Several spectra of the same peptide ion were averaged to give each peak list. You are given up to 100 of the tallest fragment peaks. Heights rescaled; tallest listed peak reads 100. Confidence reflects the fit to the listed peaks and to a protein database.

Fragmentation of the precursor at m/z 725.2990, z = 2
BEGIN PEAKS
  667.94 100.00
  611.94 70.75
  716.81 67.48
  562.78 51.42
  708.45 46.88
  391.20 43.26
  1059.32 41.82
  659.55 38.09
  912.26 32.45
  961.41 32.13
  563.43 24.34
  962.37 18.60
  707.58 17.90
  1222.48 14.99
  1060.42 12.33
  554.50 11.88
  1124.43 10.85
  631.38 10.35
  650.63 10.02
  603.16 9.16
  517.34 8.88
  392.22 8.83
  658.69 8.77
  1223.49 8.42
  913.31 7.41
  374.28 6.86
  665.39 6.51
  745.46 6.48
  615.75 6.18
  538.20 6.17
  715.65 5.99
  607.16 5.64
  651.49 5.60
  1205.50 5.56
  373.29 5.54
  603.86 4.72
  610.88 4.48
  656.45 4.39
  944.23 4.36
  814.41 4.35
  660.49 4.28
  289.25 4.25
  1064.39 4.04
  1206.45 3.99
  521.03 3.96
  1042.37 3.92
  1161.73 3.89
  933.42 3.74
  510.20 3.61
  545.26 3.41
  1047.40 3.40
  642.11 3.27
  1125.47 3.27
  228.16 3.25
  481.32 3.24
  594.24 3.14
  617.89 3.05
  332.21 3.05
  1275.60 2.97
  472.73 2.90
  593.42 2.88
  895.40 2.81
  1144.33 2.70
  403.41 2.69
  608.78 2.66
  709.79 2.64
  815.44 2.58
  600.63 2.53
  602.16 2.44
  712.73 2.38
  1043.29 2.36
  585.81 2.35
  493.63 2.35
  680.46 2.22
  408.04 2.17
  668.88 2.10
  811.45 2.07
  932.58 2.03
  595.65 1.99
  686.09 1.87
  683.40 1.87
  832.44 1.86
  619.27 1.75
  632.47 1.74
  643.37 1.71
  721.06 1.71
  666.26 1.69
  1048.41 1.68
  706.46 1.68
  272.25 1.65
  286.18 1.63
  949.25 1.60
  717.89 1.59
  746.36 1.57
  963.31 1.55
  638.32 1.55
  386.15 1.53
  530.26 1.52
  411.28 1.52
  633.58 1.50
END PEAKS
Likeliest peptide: NLYFS[Phospho]NNNNNR [99%]
PTMs: phosphorylation on S5; Theoretical neutral mass: 1448.5834 Da; Explained intensity: 48%; Bond coverage: 9 of 10; Residues the ladder does not order: N1-L2
Peak labels:
y_2: 289.25
y_4: 517.34
y_5: 631.38
y_6: 745.46
y_7: 912.26
y_8: 1059.32
y_9: 1222.48
y_9++: 611.94
b_2: 228.16
b_3: 391.20
b_4: 538.20
b_7: 933.42
b_8: 1047.40
b_10: 1275.60
y_7-H3PO4: 814.41
y_7-NH3: 895.40
y_8-H3PO4: 961.41
y_8-NH3: 1042.37
y_9-H3PO4: 1124.43
y_9-NH3: 1205.50
y_9-H3PO4++: 562.78
b_3-NH3: 374.28
b_5-H3PO4: 607.16
b_9-NH3: 1144.33
a_4: 510.20
b_3 13C: 392.22
y_5 13C: 632.47
y_6 13C: 746.36
y_7-H3PO4 13C: 815.44
y_7 13C: 913.31
y_8-H3PO4 13C: 962.37
y_8-NH3 13C: 1043.29
b_8 13C: 1048.41
y_8 13C: 1060.42
y_9-H3PO4 13C: 1125.47
y_9-NH3 13C: 1206.45
y_9 13C: 1223.49

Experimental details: organism=Plasmodium falciparum. Ions fragmented via CID. Fragment tolerance: 0.5 m/z.